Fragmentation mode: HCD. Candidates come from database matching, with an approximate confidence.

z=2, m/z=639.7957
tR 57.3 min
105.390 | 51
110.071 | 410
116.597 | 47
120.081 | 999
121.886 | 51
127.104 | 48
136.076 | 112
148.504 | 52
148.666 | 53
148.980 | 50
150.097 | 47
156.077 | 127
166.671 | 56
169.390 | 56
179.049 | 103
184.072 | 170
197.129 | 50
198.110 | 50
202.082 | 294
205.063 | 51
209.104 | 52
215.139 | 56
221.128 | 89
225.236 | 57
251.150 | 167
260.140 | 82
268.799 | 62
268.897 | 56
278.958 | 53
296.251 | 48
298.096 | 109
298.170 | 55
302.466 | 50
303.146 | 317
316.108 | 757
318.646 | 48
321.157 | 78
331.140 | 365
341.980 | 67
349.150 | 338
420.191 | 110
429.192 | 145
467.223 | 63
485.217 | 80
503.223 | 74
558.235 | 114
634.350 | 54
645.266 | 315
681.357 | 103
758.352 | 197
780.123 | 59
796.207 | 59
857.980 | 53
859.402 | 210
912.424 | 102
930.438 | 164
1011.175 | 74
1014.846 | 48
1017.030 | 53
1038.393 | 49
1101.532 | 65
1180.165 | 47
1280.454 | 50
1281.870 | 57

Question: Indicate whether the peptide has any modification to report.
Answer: Yes: carbamylation on the N-terminus and carbamidomethylation on C11.

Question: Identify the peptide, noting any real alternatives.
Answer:
- (+43.01)-GTFATLSELHC(+57.02) [confident]

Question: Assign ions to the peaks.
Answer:
imm. H	110.071
imm. F	120.081
y1	179.049
b2-H2O	184.072
int. TL-H2O	197.129
b2	202.082
int. TL	215.139
int. LH	251.150
y2-H2O	298.096
y2	316.108
a3	321.157
b3-H2O	331.140
b3	349.150
b4	420.191
y3	429.192
int. SELH	467.223
b5-H2O	503.223
y4	558.235
y5	645.266
y6	758.352
y7	859.402
y8-H2O	912.424
y8	930.438

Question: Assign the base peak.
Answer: m/z 120.081 is identified as imm. F, representing the immonium ion of phenylalanine.